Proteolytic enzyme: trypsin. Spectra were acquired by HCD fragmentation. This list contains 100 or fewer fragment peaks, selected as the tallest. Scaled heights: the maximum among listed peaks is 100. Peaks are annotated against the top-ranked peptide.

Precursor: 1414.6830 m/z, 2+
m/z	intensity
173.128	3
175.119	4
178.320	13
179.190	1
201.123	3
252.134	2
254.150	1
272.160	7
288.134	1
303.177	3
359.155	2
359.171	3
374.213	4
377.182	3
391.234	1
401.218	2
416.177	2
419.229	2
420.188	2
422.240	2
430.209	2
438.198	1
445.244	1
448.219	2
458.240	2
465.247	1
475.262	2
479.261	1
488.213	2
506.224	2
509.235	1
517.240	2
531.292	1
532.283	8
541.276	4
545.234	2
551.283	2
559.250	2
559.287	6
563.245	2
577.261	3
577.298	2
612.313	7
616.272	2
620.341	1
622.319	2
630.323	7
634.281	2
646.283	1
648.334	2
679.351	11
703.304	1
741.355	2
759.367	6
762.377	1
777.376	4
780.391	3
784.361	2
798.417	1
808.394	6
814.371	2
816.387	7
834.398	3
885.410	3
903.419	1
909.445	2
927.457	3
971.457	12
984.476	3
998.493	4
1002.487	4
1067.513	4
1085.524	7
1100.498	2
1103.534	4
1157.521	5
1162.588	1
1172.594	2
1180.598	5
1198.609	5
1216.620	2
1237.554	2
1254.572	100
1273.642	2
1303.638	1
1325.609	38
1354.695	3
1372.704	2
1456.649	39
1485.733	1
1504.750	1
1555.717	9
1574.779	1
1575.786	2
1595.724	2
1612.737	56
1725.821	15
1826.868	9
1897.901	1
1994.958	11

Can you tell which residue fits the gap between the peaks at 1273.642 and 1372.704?
Gap of 99.062 observed, consistent with residue mass 99.068 for valine (V).

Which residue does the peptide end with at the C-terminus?
The residue is arginine (R).

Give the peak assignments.
175.119 y1+ +R, 303.177 y2+ +Q, 374.213 y3+ +A, 475.262 y4+ +T, 532.283 y5+ +G, 679.351 y6+ +F, 808.394 y7+ +E, 971.457 y8+ +Y, 1100.498 y9+ +E, 1157.521 y10+ +G, 1254.572 y11+ +P, 1325.609 y12+ +A, 1456.649 y13+ +M, 1555.717 y14+ +V, 1612.737 y15+ +G, 1725.821 y16+ +I, 1826.868 y17+ +T, 1897.901 y18+ +A, 1994.958 y19+ +P, 201.123 b2+ +SI, 272.160 b3+ +A, 419.229 b4+ +F, 577.298 b6+ +GT, 648.334 b7+ +A, 777.376 b8+ +E, 834.398 b9+ +G, 1002.487 b11+ +PA, 1103.534 b12+ +T, 1216.620 b13+ +I, 1273.642 b14+ +G, 1372.704 b15+ +V, 1574.779 b17+ +MA, 1237.554 y11-NH3+, 1595.724 y15-NH3+, 254.150 b3-H2O+, 401.218 b4-H2O+, 458.240 b5-H2O+, 559.287 b6-H2O+, 630.323 b7-H2O+, 759.367 b8-H2O+, 816.387 b9-H2O+, 984.476 b11-H2O+, 1085.524 b12-H2O+, 1198.609 b13-H2O+, 1354.695 b15-H2O+, 1485.733 b16-H2O+, 173.128 a2+, 391.234 a4+, 620.341 a7+, 288.134 int. GVM, 359.155 int. GTAE, 359.171 int. GVMA, 377.182 int. AFGT, 1575.786 b17+ M+1

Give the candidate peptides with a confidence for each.
SIAFGTAEGPATIGVMAPGEYEFGTAQR
Assignment confidence: very strong
Lower-ranked matches: none

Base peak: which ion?
The signal at m/z 1254.572 corresponds to y11+, namely the last 11 residues (PGEYEFGTAQR), charge 1+.

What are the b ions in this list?
b2, b3, b4, b6, b7, b8, b9, b11, b12, b13, b14, b15 and b17.

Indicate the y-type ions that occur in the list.
y1, y2, y3, y4, y5, y6, y7, y8, y9, y10, y11, y12, y13, y14, y15, y16, y17, y18 and y19.